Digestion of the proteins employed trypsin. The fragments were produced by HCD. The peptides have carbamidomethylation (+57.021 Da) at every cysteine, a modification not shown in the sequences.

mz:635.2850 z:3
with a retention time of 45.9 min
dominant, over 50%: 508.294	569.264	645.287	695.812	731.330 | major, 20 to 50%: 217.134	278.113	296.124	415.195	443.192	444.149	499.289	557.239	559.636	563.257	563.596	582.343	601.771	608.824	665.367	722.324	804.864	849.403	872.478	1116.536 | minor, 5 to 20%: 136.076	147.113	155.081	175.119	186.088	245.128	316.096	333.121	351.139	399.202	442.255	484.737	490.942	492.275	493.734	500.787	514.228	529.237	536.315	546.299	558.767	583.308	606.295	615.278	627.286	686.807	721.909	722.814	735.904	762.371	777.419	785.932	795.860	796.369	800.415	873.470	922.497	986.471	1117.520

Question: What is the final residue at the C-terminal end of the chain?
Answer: Arginine (R).

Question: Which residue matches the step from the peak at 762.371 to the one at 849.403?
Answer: They sit 87.032 apart, and that matches serine (S) (residue mass 87.032).

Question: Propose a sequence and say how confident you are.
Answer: {"[-17.0265]-QSPFATSSEHSSENGSLR": "99%"}

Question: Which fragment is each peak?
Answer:
175.119: y1
546.299: y5
762.371: y7
849.403: y8
986.471: y9
493.734: y9(2+)
601.771: y11(2+)
645.287: y12(2+)
695.812: y13(2+)
731.330: y14(2+)
804.864: y15(2+)
569.264: y16(3+)
296.124: b3
443.192: b4
514.228: b5
615.278: b6
686.807: y13-H2O(2+)
722.324: y14-H2O(2+)
722.814: y14-NH3(2+)
795.860: y15-H2O(2+)
278.113: b3-H2O
415.195: a4
217.134: internal PF-CO
245.128: internal PF